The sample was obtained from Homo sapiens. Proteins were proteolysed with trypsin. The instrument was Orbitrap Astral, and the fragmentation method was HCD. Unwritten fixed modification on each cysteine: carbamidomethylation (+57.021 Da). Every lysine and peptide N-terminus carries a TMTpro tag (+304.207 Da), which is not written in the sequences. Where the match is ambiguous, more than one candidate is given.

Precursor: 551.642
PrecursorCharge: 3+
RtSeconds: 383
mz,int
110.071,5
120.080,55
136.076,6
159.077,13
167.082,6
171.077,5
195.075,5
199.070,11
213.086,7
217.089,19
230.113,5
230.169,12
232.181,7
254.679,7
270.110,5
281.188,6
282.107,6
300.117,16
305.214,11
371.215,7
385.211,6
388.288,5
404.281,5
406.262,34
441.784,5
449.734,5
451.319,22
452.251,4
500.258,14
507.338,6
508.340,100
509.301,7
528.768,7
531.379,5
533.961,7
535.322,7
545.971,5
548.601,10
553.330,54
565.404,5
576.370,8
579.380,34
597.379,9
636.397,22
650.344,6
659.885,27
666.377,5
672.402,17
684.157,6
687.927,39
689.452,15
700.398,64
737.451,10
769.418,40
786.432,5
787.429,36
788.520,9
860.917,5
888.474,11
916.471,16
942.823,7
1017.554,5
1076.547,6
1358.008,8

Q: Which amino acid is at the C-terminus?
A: Lysine, written K.

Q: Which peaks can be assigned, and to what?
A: y2 at 508.340; b3 at 700.398; Imm-F at 120.080; b2 at 553.330; b4-H2O at 769.418; b4 at 787.429; y3 at 579.380; b1 at 406.262; y4 at 636.397; y1 at 451.319; a3 at 672.402; b5 at 916.471; int TG at 159.077; whole tag at 305.214; a5 at 888.474; y5 at 737.451; b2-H2O at 535.322; precursor-NH3(3+) at 545.971; int TGA at 230.113

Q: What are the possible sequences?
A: TFFSETGAGK 99%

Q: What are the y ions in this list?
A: y1, y2, y3, y4 and y5.

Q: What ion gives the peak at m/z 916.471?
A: The peak at m/z 916.471 is assigned to b5, which represents the first 5 residues (TFFSE), charge 1+.

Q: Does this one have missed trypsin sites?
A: There are none.

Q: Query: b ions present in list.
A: b1, b2, b3, b4 and b5.